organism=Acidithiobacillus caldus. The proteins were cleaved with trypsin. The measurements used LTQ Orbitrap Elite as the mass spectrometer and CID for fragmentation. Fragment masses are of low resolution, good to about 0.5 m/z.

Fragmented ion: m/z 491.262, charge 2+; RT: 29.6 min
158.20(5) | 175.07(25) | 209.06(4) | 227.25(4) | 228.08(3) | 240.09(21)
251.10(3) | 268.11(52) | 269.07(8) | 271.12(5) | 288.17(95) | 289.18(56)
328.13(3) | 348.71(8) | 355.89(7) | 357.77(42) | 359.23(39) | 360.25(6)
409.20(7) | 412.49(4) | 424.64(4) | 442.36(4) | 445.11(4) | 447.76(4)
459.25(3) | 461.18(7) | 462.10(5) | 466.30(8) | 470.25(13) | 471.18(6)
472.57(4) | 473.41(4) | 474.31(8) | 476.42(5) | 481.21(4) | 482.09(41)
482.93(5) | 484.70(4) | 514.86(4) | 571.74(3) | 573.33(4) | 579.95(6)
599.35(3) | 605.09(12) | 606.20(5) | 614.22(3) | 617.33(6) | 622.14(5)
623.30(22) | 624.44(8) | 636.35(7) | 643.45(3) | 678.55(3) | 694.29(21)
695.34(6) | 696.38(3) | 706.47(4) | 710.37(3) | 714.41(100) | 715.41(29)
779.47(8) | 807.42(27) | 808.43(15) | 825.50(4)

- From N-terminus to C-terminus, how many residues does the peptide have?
  The peptide has 8 residues.

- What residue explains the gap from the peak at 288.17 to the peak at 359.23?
  A residue mass of 71.04, that of alanine (A), matches the observed gap of 71.06.

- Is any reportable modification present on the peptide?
  Yes. What should be reported: cyclisation to pyroglutamate on the N-terminus.

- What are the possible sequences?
  [Gln->pyro-Glu]-QRPEEALR
Confidence: very strong
Alternatives: none

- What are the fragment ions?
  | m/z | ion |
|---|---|
| 175.07 | y_1 |
| 240.09 | a_2 |
| 251.10 | b_2-NH3 |
| 268.11 | b_2 |
| 271.12 | y_2-NH3 |
| 288.17 | y_2 |
| 348.71 | y_6-H2O²⁺ |
| 357.77 | y_6²⁺ |
| 359.23 | y_3 |
| 360.25 | y_3 M+1 |
| 470.25 | y_4-H2O |
| 482.09 | precursor-H2O²⁺ |
| 599.35 | y_5-H2O |
| 617.33 | y_5 |
| 623.30 | b_5 |
| 624.44 | b_5 M+1 |
| 694.29 | b_6 |
| 695.34 | b_6 M+1 |
| 714.41 | y_6 |
| 715.41 | y_6 M+1 |
| 807.42 | b_7 |
| 808.43 | b_7 M+1 |